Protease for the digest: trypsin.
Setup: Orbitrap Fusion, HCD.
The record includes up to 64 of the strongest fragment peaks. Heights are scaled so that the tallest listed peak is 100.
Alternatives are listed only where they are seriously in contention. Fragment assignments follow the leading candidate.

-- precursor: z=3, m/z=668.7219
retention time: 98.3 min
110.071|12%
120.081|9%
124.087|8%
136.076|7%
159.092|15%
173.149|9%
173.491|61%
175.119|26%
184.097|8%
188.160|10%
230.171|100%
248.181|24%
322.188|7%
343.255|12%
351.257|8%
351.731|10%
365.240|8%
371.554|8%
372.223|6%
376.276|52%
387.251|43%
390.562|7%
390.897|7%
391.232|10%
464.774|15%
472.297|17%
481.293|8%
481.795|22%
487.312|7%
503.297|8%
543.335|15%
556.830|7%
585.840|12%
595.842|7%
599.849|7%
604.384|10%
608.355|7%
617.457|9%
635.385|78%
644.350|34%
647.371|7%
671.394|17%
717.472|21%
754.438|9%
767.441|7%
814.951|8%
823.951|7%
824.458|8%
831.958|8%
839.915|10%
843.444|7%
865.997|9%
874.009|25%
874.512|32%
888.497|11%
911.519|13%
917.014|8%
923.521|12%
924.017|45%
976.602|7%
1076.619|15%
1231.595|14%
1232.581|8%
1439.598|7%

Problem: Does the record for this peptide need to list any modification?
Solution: Yes. The peptide carries the following: a TMT 6/10/11-plex tag on the N-terminus, succinylation on K11 and a TMT 6/10/11-plex tag on K12.

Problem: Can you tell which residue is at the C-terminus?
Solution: Lysine [K].

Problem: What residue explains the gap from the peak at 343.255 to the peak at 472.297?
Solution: The residue mass of glutamate (E) is 129.043, which matches the gap of 129.042.

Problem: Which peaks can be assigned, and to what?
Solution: y1 (376.28); y2 (604.38); y3 (717.47); y6 (1076.62); b1 (343.26); b2 (472.30); b3 (543.34); b4 (671.39); b6++ (464.77); b9++ (644.35); b11++ (814.95); y7-NH3++ (608.36); b6-NH3 (911.52); immonium F (120.08); intact tag (230.17)

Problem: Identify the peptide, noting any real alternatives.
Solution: [+229.1629]-LEAQTRPFDLK[+100.0160]K[+229.1629] (confidence 90%)

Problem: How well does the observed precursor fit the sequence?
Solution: Using the theoretical m/z of 668.7225, one obtains an error of -0.9 ppm.

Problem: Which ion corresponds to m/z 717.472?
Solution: The ion y3 gives the peak at m/z 717.472; it corresponds to the last 3 residues (LKK), charge 1+.